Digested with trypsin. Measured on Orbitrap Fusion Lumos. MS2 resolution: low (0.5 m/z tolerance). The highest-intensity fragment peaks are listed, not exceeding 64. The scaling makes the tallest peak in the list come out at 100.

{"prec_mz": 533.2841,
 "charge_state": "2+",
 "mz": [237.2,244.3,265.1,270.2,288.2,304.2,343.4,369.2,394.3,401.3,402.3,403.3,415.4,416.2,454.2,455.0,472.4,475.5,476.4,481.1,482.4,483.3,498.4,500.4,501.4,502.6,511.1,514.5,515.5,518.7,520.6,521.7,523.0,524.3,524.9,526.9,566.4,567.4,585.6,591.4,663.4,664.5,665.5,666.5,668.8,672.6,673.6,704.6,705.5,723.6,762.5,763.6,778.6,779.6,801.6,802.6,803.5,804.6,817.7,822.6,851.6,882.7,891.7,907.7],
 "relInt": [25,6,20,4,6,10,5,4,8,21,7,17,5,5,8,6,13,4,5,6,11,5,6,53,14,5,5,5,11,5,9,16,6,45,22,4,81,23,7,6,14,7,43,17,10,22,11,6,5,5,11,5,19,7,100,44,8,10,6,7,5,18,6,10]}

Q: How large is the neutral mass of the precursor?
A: 1064.554 Da, the result of (m/z minus 1.00728) times 2.

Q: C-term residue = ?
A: Arginine, i.e. R.

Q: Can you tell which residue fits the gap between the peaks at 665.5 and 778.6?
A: The two peaks differ by 113.1; this matches leucine or isoleucine (L/I), residue mass 113.1.

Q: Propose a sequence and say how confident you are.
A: ASELVYVER
Assignment confidence: high, 99%

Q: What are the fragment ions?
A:
b3-H2O+: 270.2
b3+: 288.2
y2+: 304.2
b4+: 401.3
b4+ isotope: 402.3
y3+: 403.3
a5+: 472.4
b5-H2O+: 482.4
b5-H2O+ isotope: 483.3
b5+: 500.4
b5+ isotope: 501.4
parent-H2O++: 524.3
y4+: 566.4
y4+ isotope: 567.4
b6+: 663.4
b6+ isotope: 664.5
y5+: 665.5
y5+ isotope: 666.5
b7+: 762.5
b7+ isotope: 763.6
y6+: 778.6
y6+ isotope: 779.6
b8+: 891.7
y7+: 907.7

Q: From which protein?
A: Germin-like protein (SELMODRAFT_104757, D8RXU5), residues 116 to 124; number of other genes with the same peptide: 1.